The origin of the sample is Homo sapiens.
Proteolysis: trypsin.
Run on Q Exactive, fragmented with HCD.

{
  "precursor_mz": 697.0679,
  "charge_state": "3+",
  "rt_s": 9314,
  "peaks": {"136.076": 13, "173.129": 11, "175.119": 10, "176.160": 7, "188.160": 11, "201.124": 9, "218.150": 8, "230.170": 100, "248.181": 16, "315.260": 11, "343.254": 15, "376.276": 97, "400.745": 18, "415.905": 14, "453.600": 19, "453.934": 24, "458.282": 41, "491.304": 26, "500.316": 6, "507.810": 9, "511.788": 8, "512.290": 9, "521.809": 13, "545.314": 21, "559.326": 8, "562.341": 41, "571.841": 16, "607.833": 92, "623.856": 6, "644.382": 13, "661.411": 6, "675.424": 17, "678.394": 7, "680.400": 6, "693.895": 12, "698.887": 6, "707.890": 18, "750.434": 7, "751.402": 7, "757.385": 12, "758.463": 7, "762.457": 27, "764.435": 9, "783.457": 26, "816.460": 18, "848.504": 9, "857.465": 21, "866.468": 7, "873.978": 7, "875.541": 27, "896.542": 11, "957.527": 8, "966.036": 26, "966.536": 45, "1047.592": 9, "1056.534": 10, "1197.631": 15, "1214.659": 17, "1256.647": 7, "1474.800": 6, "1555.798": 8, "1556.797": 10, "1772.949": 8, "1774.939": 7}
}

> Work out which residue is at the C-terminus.
K = lysine.

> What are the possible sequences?
(+229.16)-LDSVRLEGDLSLADK(+229.16) - 99%

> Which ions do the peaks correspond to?
mz,ion
173.129,internal LS-CO
201.124,internal LS
230.170,whole tag
315.260,a(1)
343.254,b(1)
376.276,y(1)
400.745,b(5)++
458.282,b(2)
491.304,y(2)
521.809,b(7)++
545.314,b(3)
562.341,y(3)
607.833,b(9)++
644.382,b(4)
675.424,y(4)
698.887,b(11)-H2O++
707.890,b(11)++
762.457,y(5)
764.435,b(12)++
783.457,b(5)-NH3
816.460,y(13)++
857.465,b(14)++
873.978,y(14)++
875.541,y(6)
896.542,b(6)-NH3
1047.592,y(8)
1197.631,b(9)-NH3
1214.659,b(9)

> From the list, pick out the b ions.
b1, b2, b3, b4, b5, b7, b9, b11, b12 and b14.

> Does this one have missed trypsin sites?
Yes, 1; the enzyme did not cut after R5.

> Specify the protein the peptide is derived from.
Protein AHNAK2 (AHNAK2, Q8IVF2), residues 1800 to 1814.

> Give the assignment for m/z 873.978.
At m/z 873.978 the ion is y(14)++, which denotes the last 14 residues (DSVRLEGDLSLADK), charge 2+.